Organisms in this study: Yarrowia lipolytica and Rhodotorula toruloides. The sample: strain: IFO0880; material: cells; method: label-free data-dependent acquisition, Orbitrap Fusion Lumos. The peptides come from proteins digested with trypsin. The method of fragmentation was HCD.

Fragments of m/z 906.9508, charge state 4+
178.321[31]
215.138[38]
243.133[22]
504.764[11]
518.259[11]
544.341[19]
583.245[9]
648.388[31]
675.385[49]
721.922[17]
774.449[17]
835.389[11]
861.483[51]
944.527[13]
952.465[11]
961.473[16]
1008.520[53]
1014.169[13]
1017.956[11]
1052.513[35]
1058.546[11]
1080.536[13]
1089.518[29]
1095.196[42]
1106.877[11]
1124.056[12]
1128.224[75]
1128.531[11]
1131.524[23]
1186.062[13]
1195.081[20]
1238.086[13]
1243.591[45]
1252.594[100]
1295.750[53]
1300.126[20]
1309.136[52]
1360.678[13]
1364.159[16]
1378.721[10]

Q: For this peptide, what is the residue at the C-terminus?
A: The residue is lysine (K).

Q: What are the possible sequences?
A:
- EIVQDVTLHDLDMANARPQGGQDIM(ox)SVMGQLVK (confidence 0.99)

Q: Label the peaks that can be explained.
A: [(215.138, "a2"), (243.133, "b2"), (504.764, "y9^2"), (544.341, "y5"), (583.245, "internal-PQGGQD"), (675.385, "y6"), (774.449, "y7"), (835.389, "b23^3"), (861.483, "y8"), (944.527, "y9-CH4SO"), (952.465, "b17-H2O^2"), (961.473, "b17^2"), (1008.520, "y9"), (1014.169, "y28^3"), (1052.513, "y29^3"), (1058.546, "y20^2"), (1089.518, "b30^3"), (1095.196, "y30^3"), (1124.056, "y21^2"), (1128.224, "y31^3"), (1186.062, "b22-H2O^2"), (1195.081, "b22^2"), (1243.591, "b23-H2O^2"), (1252.594, "b23^2"), (1300.126, "b24-H2O^2"), (1309.136, "b24^2"), (1360.678, "b12-H2O"), (1364.159, "y25^2")]

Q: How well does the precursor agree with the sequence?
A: The m/z should be 906.9509 in theory, so the error is -0.1 ppm.

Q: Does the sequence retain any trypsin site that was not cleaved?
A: No, none.

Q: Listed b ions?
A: b2, b17, b22, b23, b24 and b30.